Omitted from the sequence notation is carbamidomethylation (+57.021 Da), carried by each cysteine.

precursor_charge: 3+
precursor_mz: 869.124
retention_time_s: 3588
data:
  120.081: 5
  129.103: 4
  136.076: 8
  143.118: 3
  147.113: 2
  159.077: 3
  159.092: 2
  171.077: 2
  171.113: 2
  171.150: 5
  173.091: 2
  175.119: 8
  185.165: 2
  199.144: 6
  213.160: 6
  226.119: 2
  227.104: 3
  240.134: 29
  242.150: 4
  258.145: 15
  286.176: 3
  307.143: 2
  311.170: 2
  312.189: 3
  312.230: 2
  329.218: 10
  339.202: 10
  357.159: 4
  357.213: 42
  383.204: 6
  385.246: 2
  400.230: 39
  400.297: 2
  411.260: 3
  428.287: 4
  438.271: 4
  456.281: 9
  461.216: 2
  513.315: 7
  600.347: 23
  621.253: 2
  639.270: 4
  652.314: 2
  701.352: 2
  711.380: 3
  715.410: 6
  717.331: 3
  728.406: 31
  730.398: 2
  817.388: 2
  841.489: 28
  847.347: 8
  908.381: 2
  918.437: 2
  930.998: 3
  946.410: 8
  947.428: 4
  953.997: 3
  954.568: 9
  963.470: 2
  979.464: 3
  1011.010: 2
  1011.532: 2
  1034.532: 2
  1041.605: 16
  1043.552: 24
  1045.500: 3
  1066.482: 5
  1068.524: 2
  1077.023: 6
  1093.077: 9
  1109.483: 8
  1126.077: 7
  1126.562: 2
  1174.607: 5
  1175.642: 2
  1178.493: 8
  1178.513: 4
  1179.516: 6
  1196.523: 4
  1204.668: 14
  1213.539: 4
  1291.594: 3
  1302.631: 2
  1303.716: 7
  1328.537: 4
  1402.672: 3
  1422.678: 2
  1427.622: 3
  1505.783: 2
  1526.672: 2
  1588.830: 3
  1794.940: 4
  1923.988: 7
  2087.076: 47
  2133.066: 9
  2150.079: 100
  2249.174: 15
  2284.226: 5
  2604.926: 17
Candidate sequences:
1. ASVVVPEEK(+14.02)M(+15.99)SDVYSILQSIPQR, 75%
2. ASVVVPEEKM(+15.99)SD(+14.02)VYSILQSIPQR, 5%
3. ASVVVPEE(+14.02)KM(+15.99)SDVYSILQSIPQR, 5%
Same sequence; the site is what is uncertain.
Neutral mass: 2604.350 Da
Fragment matches, taking the likeliest candidate: 136.076 -> imm Y, 159.077 -> b2, 171.150 -> int. VV-CO, 175.119 -> y1, 199.144 -> int. VV, 226.119 -> int. PQ, 227.104 -> int. PE, 240.134 -> b3-H2O, 242.150 -> int. LQ, 258.145 -> b3, 286.176 -> int. SVV, 329.218 -> a4, 339.202 -> b4-H2O, 357.213 -> b4, 383.204 -> y3-NH3, 385.246 -> int. SVVV, 400.230 -> y3, 428.287 -> a5, 438.271 -> b5-H2O, 456.281 -> b5, 513.315 -> y4, 600.347 -> y5, 701.352 -> b13^2, 711.380 -> y6-NH3, 728.406 -> y6, 817.388 -> b15-H2O^2, 841.489 -> y7, 954.568 -> y8, 1041.605 -> y9, 1174.607 -> y20^2, 1204.668 -> y10, 1302.631 -> b12, 1505.783 -> y13, 1588.830 -> y14-CH4SO, 1794.940 -> y15, 1923.988 -> y16, 2133.066 -> y18-NH3, 2150.079 -> y18, 2284.226 -> y20-CH4SO

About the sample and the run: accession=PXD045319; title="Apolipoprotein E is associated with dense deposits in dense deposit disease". Sampled organism(s): Homo sapiens. Experimental condition: material: laser-microdissected glomeruli (FFPE kidney biopsy). Peptides were generated by digestion with trypsin.